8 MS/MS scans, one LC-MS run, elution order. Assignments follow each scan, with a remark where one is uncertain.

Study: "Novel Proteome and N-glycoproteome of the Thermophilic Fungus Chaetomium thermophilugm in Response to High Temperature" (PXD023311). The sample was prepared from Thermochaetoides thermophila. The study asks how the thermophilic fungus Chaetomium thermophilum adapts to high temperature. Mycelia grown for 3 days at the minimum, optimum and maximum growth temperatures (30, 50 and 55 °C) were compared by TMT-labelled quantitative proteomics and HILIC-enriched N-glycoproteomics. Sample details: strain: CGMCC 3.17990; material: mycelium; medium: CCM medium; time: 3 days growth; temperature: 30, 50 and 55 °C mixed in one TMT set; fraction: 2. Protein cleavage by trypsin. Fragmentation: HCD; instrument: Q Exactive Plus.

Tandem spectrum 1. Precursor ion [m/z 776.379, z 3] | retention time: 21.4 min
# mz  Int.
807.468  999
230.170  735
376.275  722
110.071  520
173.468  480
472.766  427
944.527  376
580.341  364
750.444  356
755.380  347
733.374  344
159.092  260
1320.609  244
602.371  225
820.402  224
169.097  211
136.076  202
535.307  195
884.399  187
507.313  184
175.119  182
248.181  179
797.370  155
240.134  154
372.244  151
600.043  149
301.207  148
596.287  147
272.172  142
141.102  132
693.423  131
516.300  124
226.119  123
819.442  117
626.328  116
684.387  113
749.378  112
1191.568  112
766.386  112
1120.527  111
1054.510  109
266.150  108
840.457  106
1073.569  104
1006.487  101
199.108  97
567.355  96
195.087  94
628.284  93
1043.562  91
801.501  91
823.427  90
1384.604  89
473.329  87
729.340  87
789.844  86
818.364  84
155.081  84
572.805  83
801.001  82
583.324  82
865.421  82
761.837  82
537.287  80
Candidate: [+229.1629]-AAYM[+15.9949]DSWNAEHGGISN[+0.9840]K[+229.1629] with an M+1 precursor - 85%; or another sequence or form - 15%
Formula: C95[13C]8H154N24[15N]2O33S; Bonds covered: 8 of 16; Protein: Probable alpha/beta-glucosidase agdC (CTHT_0050770, G0SD45); Location: 541-557; Measured neutral mass: 2326.115 Da (M+1 peak)
Fragment ions: {"cleaved tag": 230.17, "y(1)": 376.28, "Imm-H": 110.07, "b(5)-CH4SO": 733.37, "Imm-W": 159.09, "b(10)-CH4SO": 1320.61, "b(6)-CH4SO": 820.40, "Imm-Y": 136.08, "b(3)": 535.31, "b(6)": 884.40, "a(3)": 507.31, "b(5)": 797.37, "b(2)": 372.24, "b(1)": 301.21, "b(9)-CH4SO": 1191.57, "b(8)-CH4SO": 1120.53, "b(7)-CH4SO": 1006.49, "b(10)": 1384.60, "b(12) 2+": 789.84}

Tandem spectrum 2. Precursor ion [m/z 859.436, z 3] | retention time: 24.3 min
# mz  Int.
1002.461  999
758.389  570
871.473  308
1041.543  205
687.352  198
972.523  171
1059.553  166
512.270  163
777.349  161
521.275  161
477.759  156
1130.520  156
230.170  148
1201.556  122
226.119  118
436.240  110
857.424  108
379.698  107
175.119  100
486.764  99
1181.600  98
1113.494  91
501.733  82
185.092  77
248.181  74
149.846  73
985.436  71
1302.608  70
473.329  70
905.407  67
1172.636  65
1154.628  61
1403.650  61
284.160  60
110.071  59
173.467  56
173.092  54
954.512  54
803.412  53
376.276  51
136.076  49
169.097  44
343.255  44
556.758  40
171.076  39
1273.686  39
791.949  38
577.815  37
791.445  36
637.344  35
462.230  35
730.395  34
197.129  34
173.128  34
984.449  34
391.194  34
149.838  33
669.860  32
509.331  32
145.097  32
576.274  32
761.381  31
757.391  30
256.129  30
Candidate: [+229.1629]-PSGSEALTSLTTAQPQSNNASER with an M+1 precursor - 99%
Formula: C102[13C]4H176N31[15N]O42; Bonds covered: 16 of 22; Protein: Calcium-transporting ATPase (CTHT_0049840, G0SBD2); Location: 2-24; Measured neutral mass: 2575.286 Da (M+1 peak)
Fragment ions: {"y(9)": 1002.46, "b(6)": 758.39, "b(7)": 871.47, "b(9)-H2O": 1041.54, "b(5)": 687.35, "b(8)": 972.52, "b(9)": 1059.55, "y(7)": 777.35, "y(10)": 1130.52, "cleaved tag": 230.17, "y(11)": 1201.56, "int(QP)": 226.12, "y(1)": 175.12, "y(10)-NH3": 1113.49, "y(9) 2+": 501.73, "y(9)-NH3": 985.44, "y(12)": 1302.61, "y(8)": 905.41, "b(10)": 1172.64, "b(10)-H2O": 1154.63, "y(13)": 1403.65, "int(TA)": 173.09, "b(8)-H2O": 954.51, "y(10)-H2O 2+": 556.76, "b(11)": 1273.69, "y(4)": 462.23, "a(6)": 730.40, "y(9)-H2O": 984.45, "y(3)": 391.19, "int(TA-CO)": 145.10, "y(5)": 576.27}

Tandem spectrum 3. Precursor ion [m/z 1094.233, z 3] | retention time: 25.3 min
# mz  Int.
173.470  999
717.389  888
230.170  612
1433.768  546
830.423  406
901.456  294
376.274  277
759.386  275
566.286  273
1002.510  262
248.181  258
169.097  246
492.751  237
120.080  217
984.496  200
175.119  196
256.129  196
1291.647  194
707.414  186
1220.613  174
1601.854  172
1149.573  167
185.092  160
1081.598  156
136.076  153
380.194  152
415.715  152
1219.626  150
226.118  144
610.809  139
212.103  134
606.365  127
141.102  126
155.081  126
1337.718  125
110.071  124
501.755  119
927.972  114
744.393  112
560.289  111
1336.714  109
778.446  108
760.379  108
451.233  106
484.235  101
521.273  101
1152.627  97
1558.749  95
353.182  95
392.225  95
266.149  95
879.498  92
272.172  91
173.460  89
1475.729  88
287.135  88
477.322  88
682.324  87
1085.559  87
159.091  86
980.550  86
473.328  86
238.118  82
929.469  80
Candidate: [+229.1629]-EGSANAAATFAATTGQPAPPSATTTATETK[+229.1629] with an M+1 precursor - 98%
Formula: C134[13C]8H229N35[15N]2O51; Bonds covered: 19 of 29; Protein: Translocation protein SEC62 (CTHT_0038490, G0S8L3); Location: 370-399; Measured neutral mass: 3279.677 Da (M+1 peak)
Fragment ions: {"y(12) 2+": 717.39, "cleaved tag": 230.17, "y(12)": 1433.77, "b(7)": 830.42, "b(8)": 901.46, "y(1)": 376.27, "b(6)": 759.39, "b(9)": 1002.51, "int(PA)": 169.10, "Imm-F": 120.08, "b(9)-H2O": 984.50, "int(PSA)": 256.13, "b(12)": 1291.65, "y(4)": 707.41, "b(11)": 1220.61, "y(14)": 1601.85, "b(10)": 1149.57, "int(PS)": 185.09, "y(8)": 1081.60, "int(QP)": 226.12, "y(3)": 606.37, "int(PA-CO)": 141.10, "y(11) M+1": 1337.72, "y(13)-NH3 2+": 744.39, "y(11)": 1336.71, "y(5)": 778.45, "int(PAPPSA)": 521.27, "y(9)": 1152.63, "int(APPS)": 353.18, "int(PAP)": 266.15, "y(6)": 879.50, "b(14)-H2O": 1475.73, "int(TGQ)": 287.14, "y(2)": 477.32, "y(7)": 980.55, "int(PSA-H2O)": 238.12}

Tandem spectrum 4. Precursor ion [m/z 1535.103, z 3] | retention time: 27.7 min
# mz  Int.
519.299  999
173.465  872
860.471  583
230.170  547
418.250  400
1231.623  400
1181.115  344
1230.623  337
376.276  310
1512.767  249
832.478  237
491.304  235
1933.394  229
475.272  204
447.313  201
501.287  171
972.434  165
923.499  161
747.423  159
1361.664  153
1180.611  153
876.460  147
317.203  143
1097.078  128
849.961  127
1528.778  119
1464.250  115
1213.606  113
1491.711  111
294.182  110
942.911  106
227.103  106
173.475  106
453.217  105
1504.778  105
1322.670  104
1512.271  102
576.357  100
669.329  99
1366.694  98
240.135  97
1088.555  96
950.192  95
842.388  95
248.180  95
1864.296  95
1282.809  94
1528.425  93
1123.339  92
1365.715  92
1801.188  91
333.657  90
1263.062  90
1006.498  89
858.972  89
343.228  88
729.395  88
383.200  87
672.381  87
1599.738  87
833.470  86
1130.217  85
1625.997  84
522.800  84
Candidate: [+229.1629]-STTPPFPTESTDSPPVSGPEPAAFEEQK[+229.1629]PQEEGNEAK[+229.1629] with an M+3 precursor - 80%; or [+229.1629]-STTPPFPTESTDSPPVSGPEPAAFEEQ[+0.9840]K[+229.1629]PQEEGNEAK[+229.1629] with an M+2 precursor - 10%
A deamidated peptide is hard to tell from a heavier isotope of the unmodified one.
Protein: Mitochondrial respiratory chain complexes assembly protein rca1-like protein (CTHT_0029080, G0S820); Location: 916-952; Measured neutral mass: 4602.287 Da (M+3 peak)
Fragment ions, taking the likeliest candidate: {"b(3)": 519.30, "b(6)": 860.47, "cleaved tag": 230.17, "b(2)": 418.25, "y(9) M+1": 1231.62, "y(17) 2+ M+1": 1181.12, "y(9)": 1230.62, "y(1)": 376.28, "y(24) 2+ M+1": 1512.77, "a(6)": 832.48, "a(3)": 491.30, "y(2)": 447.31, "b(3)-H2O": 501.29, "y(5)": 747.42, "y(17) 2+": 1180.61, "y(6)": 876.46, "b(1)": 317.20, "y(11)-NH3 2+": 849.96, "int(PPV)": 294.18, "y(24) 2+": 1512.27, "y(3)": 576.36, "int(PPFPTE)": 669.33, "int(PAA)": 240.14, "p-NH3 3+": 1528.43}

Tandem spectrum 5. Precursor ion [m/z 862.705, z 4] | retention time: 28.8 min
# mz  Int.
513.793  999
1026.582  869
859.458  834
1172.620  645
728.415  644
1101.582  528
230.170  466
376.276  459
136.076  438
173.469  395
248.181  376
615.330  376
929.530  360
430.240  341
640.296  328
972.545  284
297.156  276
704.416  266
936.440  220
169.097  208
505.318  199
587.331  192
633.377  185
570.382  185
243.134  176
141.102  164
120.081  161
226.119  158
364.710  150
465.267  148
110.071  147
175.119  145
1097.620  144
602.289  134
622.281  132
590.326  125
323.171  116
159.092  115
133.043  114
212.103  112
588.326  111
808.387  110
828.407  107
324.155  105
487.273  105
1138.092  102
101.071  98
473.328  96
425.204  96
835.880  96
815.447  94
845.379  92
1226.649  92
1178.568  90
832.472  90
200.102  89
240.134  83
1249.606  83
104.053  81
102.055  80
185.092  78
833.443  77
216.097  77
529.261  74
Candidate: [+229.1629]-EQQLMLEAPPETSQPAQIEAPPQAQEK[+229.1629] with an M+1 precursor - 98%
Formula: C144[13C]8H246N36[15N]2O50S; Bonds covered: 16 of 26; Protein: Pre-mRNA-splicing factor CWC2 (CTHT_0028670, G0S7S7); Location: 335-361; Measured neutral mass: 3446.791 Da (M+1 peak)
Fragment ions: {"y(7) 2+": 513.79, "y(7)": 1026.58, "b(5)": 859.46, "b(8)": 1172.62, "b(4)": 728.42, "b(7)": 1101.58, "cleaved tag": 230.17, "y(1)": 376.28, "b(3)": 615.33, "y(6)": 929.53, "int(PPETSQ)": 640.30, "b(6)": 972.55, "int(QPA)": 297.16, "y(4)": 704.42, "int(AP)": 169.10, "y(2)": 505.32, "a(3)": 587.33, "y(3)": 633.38, "int(LE)": 243.13, "int(AP-CO)": 141.10, "int(QP)": 226.12, "y(6) 2+": 465.27, "y(8)": 1097.62, "int(PPQ)": 323.17, "int(PPE)": 324.16, "b(2)": 487.27, "y(19) 2+": 1138.09, "Imm-Q": 101.07, "int(PPET)": 425.20, "y(5)-NH3": 815.45, "y(9)": 1226.65, "y(5)": 832.47, "int(AQ)": 200.10, "Imm-M": 104.05, "Imm-E": 102.06, "int(SQ)": 216.10}

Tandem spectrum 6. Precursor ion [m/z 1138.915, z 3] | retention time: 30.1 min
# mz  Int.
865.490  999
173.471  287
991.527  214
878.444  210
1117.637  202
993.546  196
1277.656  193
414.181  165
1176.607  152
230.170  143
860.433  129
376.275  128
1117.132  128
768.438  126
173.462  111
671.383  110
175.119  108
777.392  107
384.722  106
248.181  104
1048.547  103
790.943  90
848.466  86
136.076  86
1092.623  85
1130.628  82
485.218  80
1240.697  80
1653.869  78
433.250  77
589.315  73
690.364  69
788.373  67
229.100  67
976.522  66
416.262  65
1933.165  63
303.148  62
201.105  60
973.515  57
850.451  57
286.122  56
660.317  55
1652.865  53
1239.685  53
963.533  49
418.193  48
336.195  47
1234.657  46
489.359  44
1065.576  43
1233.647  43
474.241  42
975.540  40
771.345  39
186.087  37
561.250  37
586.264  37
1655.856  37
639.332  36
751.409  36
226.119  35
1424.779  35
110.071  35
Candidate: [+229.1629]-SSGQTSTIGQTPMGQAPMGQFVQPPPSAGALR with an M+1 precursor - 98%
Formula: C143[13C]4H238N41[15N]O47S2; Bonds covered: 18 of 31; Protein: RNA-binding protein VTS1 (CTHT_0027430, G0S749); Location: 286-317; Measured neutral mass: 3413.723 Da (M+1 peak)
Fragment ions: {"y(9)": 865.49, "b(8)": 991.53, "b(7)": 878.44, "y(10)": 993.55, "b(11)": 1277.66, "int(PMGQ)": 414.18, "b(10)": 1176.61, "cleaved tag": 230.17, "b(7)-H2O": 860.43, "y(8)": 768.44, "y(7)": 671.38, "y(1)": 175.12, "b(6)": 777.39, "y(8) 2+": 384.72, "b(9)": 1048.55, "y(9)-NH3": 848.47, "y(11)": 1092.62, "int(PMGQA)": 485.22, "y(12) M+1": 1240.70, "y(16) M+1": 1653.87, "y(9) 2+": 433.25, "b(4)": 589.32, "b(5)": 690.36, "int(PM)": 229.10, "y(10)-NH3": 976.52, "y(4)": 416.26, "int(PM-CO)": 201.11, "b(8)-H2O": 973.52, "a(7)": 850.45, "int(PMG)": 286.12, "int(PMGQFV)": 660.32, "y(16)": 1652.87, "y(12)": 1239.69, "a(8)": 963.53, "int(QTST)": 418.19, "y(7) 2+": 336.20, "y(10)-H2O": 975.54, "int(GQ)": 186.09, "int(PMGQF)": 561.25, "y(8)-NH3": 751.41, "int(QP)": 226.12, "y(14)": 1424.78}

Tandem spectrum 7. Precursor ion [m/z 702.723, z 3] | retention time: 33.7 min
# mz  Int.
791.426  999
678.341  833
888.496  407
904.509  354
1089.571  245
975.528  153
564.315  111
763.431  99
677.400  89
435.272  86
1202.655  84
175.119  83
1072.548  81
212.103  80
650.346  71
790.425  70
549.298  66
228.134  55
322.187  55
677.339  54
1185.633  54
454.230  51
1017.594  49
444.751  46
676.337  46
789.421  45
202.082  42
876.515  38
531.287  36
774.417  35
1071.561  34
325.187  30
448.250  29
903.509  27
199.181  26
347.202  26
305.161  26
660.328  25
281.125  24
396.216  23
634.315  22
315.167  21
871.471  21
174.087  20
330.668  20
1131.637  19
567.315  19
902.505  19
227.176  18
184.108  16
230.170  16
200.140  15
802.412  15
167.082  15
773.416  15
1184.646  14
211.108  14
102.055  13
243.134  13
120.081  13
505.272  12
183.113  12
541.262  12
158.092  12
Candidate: [+229.1629]-N[+0.9840]TTELILNSPNIEIFR with an M+2 precursor - 90%
Formula: C91[13C]4H155N22[15N]O30; Bonds covered: 11 of 15; Protein: Tyrosinase copper-binding domain-containing protein (CTHT_0018720, G0S2W4); Location: 252-267; Measured neutral mass: 2105.147 Da (M+2 peak)
Fragment ions: {"b(5) M+2": 791.43, "b(4) M+2": 678.34, "y(7)": 888.50, "b(6) M+2": 904.51, "y(9)": 1089.57, "y(8)": 975.53, "y(4)": 564.32, "y(5)": 677.40, "y(3)": 435.27, "y(10)": 1202.66, "y(1)": 175.12, "y(9)-NH3": 1072.55, "int(PN)": 212.10, "b(5) M+1": 790.43, "int(LN)": 228.13, "y(2)": 322.19, "b(4) M+1": 677.34, "y(10)-NH3": 1185.63, "int(PNIE)": 454.23, "y(7) 2+": 444.75, "b(4)": 676.34, "b(5)": 789.42, "int(NS)": 202.08, "y(6)-NH3": 774.42, "y(9)-H2O": 1071.56, "int(PNI)": 325.19, "b(6) M+1": 903.51, "int(LI-CO)": 199.18, "y(2)-NH3": 305.16, "int(LNS)": 315.17, "y(7)-NH3": 871.47, "int(NS-CO)": 174.09, "int(PNIEI)": 567.32, "b(6)": 902.51, "int(LI)": 227.18, "int(PN-CO)": 184.11, "cleaved tag": 230.17, "int(LN-CO)": 200.14, "y(10)-H2O": 1184.65, "Imm-E": 102.06, "int(EL)": 243.13, "Imm-F": 120.08, "y(1)-NH3": 158.09}

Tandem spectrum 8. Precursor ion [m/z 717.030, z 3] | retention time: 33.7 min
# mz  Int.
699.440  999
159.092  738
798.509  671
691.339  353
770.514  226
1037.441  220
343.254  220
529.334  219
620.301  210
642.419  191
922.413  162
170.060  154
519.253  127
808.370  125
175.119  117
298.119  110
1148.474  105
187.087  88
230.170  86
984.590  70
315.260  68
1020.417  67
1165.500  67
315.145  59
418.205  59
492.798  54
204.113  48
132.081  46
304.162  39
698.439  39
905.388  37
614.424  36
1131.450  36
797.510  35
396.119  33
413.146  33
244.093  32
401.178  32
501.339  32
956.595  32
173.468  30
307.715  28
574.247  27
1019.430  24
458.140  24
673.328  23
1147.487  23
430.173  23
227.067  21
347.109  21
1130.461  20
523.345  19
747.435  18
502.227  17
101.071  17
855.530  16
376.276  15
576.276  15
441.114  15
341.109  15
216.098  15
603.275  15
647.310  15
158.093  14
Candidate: [+229.1629]-IWLGVWQDNN[+0.9840]ATTNER with an M+2 precursor - 85%; or another sequence or form - 15%
Formula: C92[13C]4H144N25[15N]O30; Bonds covered: 12 of 15; Protein: glucan endo-1,3-beta-D-glucosidase (CTHT_0003990, G0RZS2); Location: 484-499; Measured neutral mass: 2148.068 Da (M+2 peak)
Fragment ions: {"b(4)": 699.44, "Imm-W": 159.09, "b(5)": 798.51, "y(6)": 691.34, "a(5)": 770.51, "b(1)": 343.25, "b(2)": 529.33, "y(5)": 620.30, "b(3)": 642.42, "y(4)": 519.25, "y(1)": 175.12, "cleaved tag": 230.17, "b(6)": 984.59, "a(1)": 315.26, "int(WQ)": 315.15, "y(3)": 418.21, "y(2)": 304.16, "a(3)": 614.42, "int(QD)": 244.09, "y(3)-NH3": 401.18, "a(2)": 501.34, "a(6)": 956.60, "y(6)-H2O": 673.33, "int(WQD)": 430.17, "y(4)-NH3": 502.23, "Imm-Q": 101.07, "int(TN)": 216.10, "y(5)-NH3": 603.28, "y(1)-NH3": 158.09}